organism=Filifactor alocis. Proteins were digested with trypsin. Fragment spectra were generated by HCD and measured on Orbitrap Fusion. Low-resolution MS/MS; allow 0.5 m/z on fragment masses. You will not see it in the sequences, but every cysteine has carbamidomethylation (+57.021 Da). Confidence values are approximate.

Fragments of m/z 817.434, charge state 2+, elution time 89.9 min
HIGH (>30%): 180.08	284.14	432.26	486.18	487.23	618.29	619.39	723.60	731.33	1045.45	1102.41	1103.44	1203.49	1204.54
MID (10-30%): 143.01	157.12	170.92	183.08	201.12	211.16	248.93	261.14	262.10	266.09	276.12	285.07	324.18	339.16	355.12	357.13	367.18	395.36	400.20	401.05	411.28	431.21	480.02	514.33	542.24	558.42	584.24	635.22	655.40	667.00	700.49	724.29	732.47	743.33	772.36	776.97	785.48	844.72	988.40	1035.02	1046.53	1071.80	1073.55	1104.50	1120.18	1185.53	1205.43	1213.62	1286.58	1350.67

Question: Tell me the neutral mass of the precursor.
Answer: 1632.853 Da, i.e. (m/z − 1.00728) × 2.

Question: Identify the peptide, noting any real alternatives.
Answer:
1. GILM(+15.99)TGGGSLLWGLDK, confident

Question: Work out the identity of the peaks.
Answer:
m/z 1203.49: y_12
m/z 1102.41: y_11
m/z 432.26: y_4
m/z 1204.54: y_12 M+1
m/z 618.29: y_5
m/z 284.14: b_3
m/z 1103.44: y_11 M+1
m/z 731.33: y_6
m/z 1045.45: y_10
m/z 170.92: b_2
m/z 262.10: y_2
m/z 431.21: b_4
m/z 1350.67: y_13
m/z 1046.53: y_10 M+1
m/z 988.40: y_9
m/z 514.33: b_5-H2O or y_10-H2O++
m/z 357.13: y_3-H2O
m/z 266.09: b_3-H2O
m/z 143.01: a_2
m/z 772.36: b_9-H2O